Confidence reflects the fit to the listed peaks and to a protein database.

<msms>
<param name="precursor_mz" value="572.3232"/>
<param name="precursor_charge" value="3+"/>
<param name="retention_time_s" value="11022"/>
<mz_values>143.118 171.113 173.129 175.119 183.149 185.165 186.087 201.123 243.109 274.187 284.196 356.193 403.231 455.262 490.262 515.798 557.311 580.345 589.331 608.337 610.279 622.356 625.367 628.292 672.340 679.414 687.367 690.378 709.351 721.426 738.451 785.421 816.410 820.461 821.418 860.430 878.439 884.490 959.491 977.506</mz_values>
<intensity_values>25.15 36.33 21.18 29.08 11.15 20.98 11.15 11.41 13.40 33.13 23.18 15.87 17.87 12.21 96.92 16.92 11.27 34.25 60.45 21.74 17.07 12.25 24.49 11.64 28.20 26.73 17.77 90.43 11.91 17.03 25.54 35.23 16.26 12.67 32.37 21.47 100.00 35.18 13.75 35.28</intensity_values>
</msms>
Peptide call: VALVNAGIVGMTVSEVR (confidence 99%)
Modifications: none
Molecular formula: C74H131N21O23S
Precursor error: +1.8 ppm
Intensity explained: 70%
Cleavages seen: 12 of 16
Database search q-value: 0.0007
Order not shown by the fragments: V1-A2, V4-G7
Peaks accounted for: 878.439 y8 | 490.262 y4 | 690.378 y6 | 589.331 y5 | 171.113 b2 | 977.506 y9 | 274.187 y2 | 821.418 y7 | 175.119 y1 | 738.451 b8 | 143.118 a2 | 625.367 b7 | 284.196 b3 | 608.337 b7-NH3 | 860.430 y8-H2O | 173.129 internal-TV-CO | 403.231 y3 | 721.426 b8-NH3 | 356.193 internal-NAGI | 959.491 y9-H2O | 243.109 internal-NAG | 201.123 internal-TV | 186.087 internal-NA

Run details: The proteins had been digested by trypsin. Spectra were recorded on Q Exactive using HCD fragmentation.